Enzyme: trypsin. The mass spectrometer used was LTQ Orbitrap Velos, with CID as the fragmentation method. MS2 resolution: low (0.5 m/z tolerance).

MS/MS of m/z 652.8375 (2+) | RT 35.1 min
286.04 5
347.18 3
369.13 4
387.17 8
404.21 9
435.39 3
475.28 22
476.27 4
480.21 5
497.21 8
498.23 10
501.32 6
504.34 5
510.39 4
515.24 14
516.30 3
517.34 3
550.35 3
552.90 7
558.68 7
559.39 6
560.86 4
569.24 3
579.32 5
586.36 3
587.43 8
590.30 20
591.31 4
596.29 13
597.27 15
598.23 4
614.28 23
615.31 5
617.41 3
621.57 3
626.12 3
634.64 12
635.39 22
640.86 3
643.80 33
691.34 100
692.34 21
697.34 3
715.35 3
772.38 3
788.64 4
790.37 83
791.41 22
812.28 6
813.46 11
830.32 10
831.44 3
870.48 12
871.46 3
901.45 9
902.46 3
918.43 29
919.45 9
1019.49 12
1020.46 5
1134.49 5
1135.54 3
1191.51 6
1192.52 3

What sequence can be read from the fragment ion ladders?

For the precursor at m/z 652.8375 in charge state 2+, the neutral mass is 1303.660 Da.

Reading the y ions from the C-terminus, with water plus a proton (19.018) as the start:
y 347.18: +328.16 = an unresolved gap
y 404.21: +57.03 = G
y 475.28: +71.07 = A
y 590.30: +115.02 = D
y 691.34: +101.04 = T
y 790.37: +99.03 = V
y 918.43: +128.06 = K/Q
y 1019.49: +101.06 = T
y 1134.49: +115.00 = D
y 1191.51: +57.02 = G
From: last y ion; to: whole peptide (MH+); difference: 113.16 = L/I

Series: b; read from: N-terminus; start: a proton (1.007):
b 286.04: +285.03 = perhaps E + R, or V + W (order unknown)
b 387.17: +101.13 = T
b 515.24: +128.07 = K/Q
b 614.28: +99.04 = V
b 715.35: +101.07 = T
b 830.32: +114.97 = D

The steps fix LGDT(K/Q)VTDAG(328.16 Da), where a mass stands for residues that they leave open. Leu and Ile weigh the same, so both are written L.

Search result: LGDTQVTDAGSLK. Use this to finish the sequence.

SLK accounts for the 328.16 gap (calc. 328.211).
Whole peptide: calculated 1303.662 Da, measured 1303.660.

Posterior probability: 0.99
Ions assigned: 286.04 is b3, 347.18 is y3, 369.13 is b4-H2O, 387.17 is b4, 404.21 is y4, 475.28 is y5, 476.27 is y5 M+1, 497.21 is b5-H2O, 498.23 is b5-NH3, 510.39 is y10^2+, 515.24 is b5, 516.30 is b5 M+1, 587.43 is y12-H2O^2+, 590.30 is y6, 591.31 is y6 M+1, 596.29 is b6-H2O or y12^2+, 597.27 is b6-NH3, 598.23 is b6-NH3 M+1, 614.28 is b6, 615.31 is b6 M+1, 643.80 is p-H2O^2+, 691.34 is y7, 692.34 is y7 M+1, 697.34 is b7-H2O, 715.35 is b7, 772.38 is y8-H2O, 790.37 is y8, 791.41 is y8 M+1, 812.28 is b8-H2O, 830.32 is b8, 831.44 is b8 M+1, 901.45 is b9 or y9-NH3, 918.43 is y9, 919.45 is y9 M+1, 1019.49 is y10, 1020.46 is y10 M+1, 1134.49 is y11, 1135.54 is y11 M+1, 1191.51 is y12, 1192.52 is y12 M+1